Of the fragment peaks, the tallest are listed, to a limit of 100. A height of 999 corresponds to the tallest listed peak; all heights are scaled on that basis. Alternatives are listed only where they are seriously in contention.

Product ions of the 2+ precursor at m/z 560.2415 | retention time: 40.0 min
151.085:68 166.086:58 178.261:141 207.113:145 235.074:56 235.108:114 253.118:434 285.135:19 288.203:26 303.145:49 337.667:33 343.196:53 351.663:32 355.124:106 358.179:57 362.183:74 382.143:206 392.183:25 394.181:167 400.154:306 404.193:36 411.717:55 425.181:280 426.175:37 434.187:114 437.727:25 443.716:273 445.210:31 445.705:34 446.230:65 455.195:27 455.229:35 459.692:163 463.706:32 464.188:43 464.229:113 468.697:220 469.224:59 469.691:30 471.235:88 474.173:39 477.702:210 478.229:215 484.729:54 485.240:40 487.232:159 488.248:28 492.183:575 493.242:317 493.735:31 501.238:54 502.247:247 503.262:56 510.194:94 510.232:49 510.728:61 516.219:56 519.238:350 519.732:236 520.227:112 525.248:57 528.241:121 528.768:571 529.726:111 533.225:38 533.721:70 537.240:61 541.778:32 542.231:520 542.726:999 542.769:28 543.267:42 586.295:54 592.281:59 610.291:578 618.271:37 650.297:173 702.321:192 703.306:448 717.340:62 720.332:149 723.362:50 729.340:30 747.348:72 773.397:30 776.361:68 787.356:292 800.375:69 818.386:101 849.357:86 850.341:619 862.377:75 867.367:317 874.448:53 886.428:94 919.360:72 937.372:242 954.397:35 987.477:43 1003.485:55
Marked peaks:
* 166.09 = y1
* 235.07 = int M[+15.9949]S
* 235.11 = y2-H2O
* 253.12 = y2
* 351.66 = b6-H2O++
* 355.12 = b3-H2O
* 358.18 = int PIM[+15.9949]
* 382.14 = y3-H2O
* 400.15 = y3
* 425.18 = b7-H2O++
* 434.19 = b7++
* 445.21 = int PIM[+15.9949]S
* 468.70 = b8-H2O++
* 477.70 = b8++
* 492.18 = b4-H2O
* 510.19 = b4
* 528.24 = precursor-CH4SO++
* 592.28 = y5-H2O
* 610.29 = y5
* 702.32 = b6-H2O
* 703.31 = b6-NH3
* 720.33 = b6
* 729.34 = y6-H2O
* 747.35 = y6
* 849.36 = b7-H2O
* 850.34 = b7-NH3
* 862.38 = y7
* 867.37 = b7
* 937.37 = b8-NH3
* 954.40 = b8
Candidate peptides:
* QEDHPIM[+15.9949]SF, secure, 99%
PTMs: oxidation on M7
Calculated monoisotopic mass: 1118.4703 Da
Share of listed intensity explained: 43%
Cleavages seen: 6 of 8
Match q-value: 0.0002
Protein match: WD repeat-containing protein 26 (WDR26, Q9H7D7)
Residues: 524-532
Measured neutral mass: 1118.468 Da
Order taken from the database: Q1-E2, P5-I6
Apparently also in the isolation window: AYVHM[+15.9949]VTHF (2+, m/z 560.76): y2 303.15, y3 404.19, b4 471.24, y4 503.26, b5 618.27, y5 650.30, b6 717.34, y6 787.36, b7 818.39, y7 886.43

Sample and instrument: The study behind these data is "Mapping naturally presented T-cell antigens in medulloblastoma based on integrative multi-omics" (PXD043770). The specimen is from Homo sapiens. Sample conditions: material: brain tumor tissue; clinical group: medulloblastoma; extract: HLA class I immunoprecipitation (W6/32). These are peptides measured without any protease digest. Recorded with CID fragmentation (instrument: Orbitrap Fusion Lumos).